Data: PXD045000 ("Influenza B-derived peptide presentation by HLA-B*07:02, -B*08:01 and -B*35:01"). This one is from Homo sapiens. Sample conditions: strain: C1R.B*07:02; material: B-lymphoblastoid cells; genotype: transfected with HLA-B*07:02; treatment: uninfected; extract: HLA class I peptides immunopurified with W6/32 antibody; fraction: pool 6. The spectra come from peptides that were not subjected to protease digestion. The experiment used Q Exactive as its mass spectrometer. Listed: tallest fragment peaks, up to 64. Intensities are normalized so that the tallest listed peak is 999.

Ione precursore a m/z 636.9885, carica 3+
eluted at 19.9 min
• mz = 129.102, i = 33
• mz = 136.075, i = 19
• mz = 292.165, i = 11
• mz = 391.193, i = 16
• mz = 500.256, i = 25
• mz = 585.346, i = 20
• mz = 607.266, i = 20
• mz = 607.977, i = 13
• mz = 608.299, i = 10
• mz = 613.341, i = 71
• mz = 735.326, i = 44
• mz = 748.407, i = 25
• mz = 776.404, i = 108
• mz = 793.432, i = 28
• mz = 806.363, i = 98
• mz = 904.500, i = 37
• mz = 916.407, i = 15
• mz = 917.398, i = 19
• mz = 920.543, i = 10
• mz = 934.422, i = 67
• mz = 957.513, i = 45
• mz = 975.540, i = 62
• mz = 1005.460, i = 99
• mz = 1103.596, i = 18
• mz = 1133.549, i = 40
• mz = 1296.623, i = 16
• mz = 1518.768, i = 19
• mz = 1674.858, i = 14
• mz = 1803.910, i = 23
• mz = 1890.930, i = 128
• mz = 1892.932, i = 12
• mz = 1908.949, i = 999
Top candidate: RNTQIYKAQAQTDRES (high, 99%)
Elemental formula: C78H129N27O29
Calculated mass: 1907.9450 Da
Intensity explained: 87%
Source protein: HLA class I histocompatibility antigen, B alpha chain (HLA-B, P01889)
Protein's organism: Homo sapiens
Order taken from the database: R1-Q4, T12-D13
Ions assigned: 136.075 immonium Y, 292.165 int YK, 391.193 y3, 500.256 b4, 585.346 a5, 607.266 y5, 613.341 b5, 735.326 y6, 748.407 a6, 776.404 b6, 806.363 y7, 904.500 b7, 916.407 y8-H2O, 917.398 y8-NH3, 934.422 y8, 975.540 b8, 1005.460 y9, 1103.596 b9, 1133.549 y10, 1296.623 y11, 1518.768 b13, 1674.858 b14, 1803.910 b15, 1908.949 prec